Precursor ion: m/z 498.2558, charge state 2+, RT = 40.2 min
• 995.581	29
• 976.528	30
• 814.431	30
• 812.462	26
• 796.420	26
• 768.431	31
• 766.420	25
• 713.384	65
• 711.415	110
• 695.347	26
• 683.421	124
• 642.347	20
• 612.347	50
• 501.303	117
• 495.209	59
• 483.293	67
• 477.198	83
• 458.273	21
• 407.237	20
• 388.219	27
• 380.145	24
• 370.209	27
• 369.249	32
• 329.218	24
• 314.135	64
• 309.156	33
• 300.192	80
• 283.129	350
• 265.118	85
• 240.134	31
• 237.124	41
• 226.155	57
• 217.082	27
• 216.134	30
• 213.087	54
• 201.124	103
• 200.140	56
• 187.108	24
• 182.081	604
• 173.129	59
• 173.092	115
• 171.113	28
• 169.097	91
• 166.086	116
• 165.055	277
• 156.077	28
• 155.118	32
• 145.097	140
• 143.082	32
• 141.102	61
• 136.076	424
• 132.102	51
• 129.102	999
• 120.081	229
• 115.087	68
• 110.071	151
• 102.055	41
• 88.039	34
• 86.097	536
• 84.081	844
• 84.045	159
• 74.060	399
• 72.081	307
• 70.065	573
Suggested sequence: TAKSLPDTY
Est. probability: 0.99
Formula: C44H70N10O16
Theoretical neutral mass: 994.4971 Da
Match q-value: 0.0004
Species: Homo sapiens
Observed mass: 994.497 Da
Stretches of unproven order: T1-A2, K3-S4, P6-D7
Identified fragments:
182.081  y1
283.129  y2
495.209  y4
173.092  b2
388.219  b4
501.303  b5
713.384  b7
814.431  b8
265.118  y2-H2O
380.145  y3-H2O
477.198  y4-H2O
370.209  b4-H2O
483.293  b5-H2O
796.420  b8-H2O
74.060  a1
145.097  a2
173.129  SL-CO internal
200.140  AK internal
201.124  SL internal
213.087  PD internal
216.134  KS internal
217.082  DT internal
314.135  PDT internal
329.218  KSL internal
70.065  P immonium
84.081  K-NH3 immonium
86.097  L/I immonium
88.039  D immonium
136.076  Y immonium

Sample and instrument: The study's record names Homo sapiens and Human immunodeficiency virus 1. Sample conditions: strain: CD4.221-C*12:02; material: B lymphoblastoid cells; treatment: HIV-1 NL4-3 PolV472A infection; genotype: virus Pol V472A mutant; time: 3 days post infection; extract: HLA class I peptides (W6/32 immunoprecipitation); fraction: even fraction pool. A protease was not used on the sample before the peptides were measured. Spectra from Q Exactive HF.